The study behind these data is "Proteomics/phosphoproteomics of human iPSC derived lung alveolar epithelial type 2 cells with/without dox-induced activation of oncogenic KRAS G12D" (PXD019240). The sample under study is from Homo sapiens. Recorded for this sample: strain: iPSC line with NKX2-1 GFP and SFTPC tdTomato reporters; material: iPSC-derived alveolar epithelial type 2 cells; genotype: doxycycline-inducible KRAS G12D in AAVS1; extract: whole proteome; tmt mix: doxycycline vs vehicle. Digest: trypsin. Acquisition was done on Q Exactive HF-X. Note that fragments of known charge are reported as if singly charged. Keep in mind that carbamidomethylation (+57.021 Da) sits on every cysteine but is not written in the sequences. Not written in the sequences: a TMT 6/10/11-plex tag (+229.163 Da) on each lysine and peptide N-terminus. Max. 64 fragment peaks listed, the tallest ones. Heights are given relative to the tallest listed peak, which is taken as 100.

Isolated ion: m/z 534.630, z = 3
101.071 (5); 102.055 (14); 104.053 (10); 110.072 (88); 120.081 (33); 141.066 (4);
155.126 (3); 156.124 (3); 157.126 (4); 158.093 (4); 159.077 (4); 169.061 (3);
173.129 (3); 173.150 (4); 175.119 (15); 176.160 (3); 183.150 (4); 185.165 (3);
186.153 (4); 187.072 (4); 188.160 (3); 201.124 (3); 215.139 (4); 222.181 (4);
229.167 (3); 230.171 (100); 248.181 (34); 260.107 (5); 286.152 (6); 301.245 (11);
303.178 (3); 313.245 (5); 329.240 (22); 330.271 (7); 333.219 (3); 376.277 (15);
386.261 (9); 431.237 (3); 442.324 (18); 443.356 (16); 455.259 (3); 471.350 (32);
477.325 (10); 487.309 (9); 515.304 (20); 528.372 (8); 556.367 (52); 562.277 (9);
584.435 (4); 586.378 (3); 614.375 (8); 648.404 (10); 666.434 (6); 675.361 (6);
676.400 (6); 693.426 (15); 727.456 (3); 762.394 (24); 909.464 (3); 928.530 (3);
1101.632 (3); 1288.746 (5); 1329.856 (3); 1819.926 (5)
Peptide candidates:
* VLNHFSIMQQR - 99%
Modified residues: only the fixed ones | Chemical formula: C68[13C]4H117N20[15N]O18S | Theoretical neutral mass: 1600.8711 Da | Bond coverage: 10 of 10 | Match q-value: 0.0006 | Neutral mass: 1600.868 Da | Order taken from the database: none
Assigned peaks:
m/z 175.119: y1
m/z 303.178: y2
m/z 431.237: y3
m/z 562.277: y4
m/z 675.361: y5
m/z 762.394: y6
m/z 909.464: y7
m/z 329.240: b1
m/z 442.324: b2
m/z 556.367: b3
m/z 693.426: b4
m/z 158.093: y1-NH3
m/z 286.152: y2-NH3
m/z 676.400: b4-NH3
m/z 455.259: b6-H2O(2+)
m/z 301.245: a1
m/z 528.372: a3
m/z 173.129: internal SI-CO
m/z 201.124: internal SI
m/z 260.107: internal MQ
m/z 101.071: Q immonium
m/z 104.053: M immonium
m/z 110.072: H immonium
m/z 120.081: F immonium
m/z 230.171: intact tag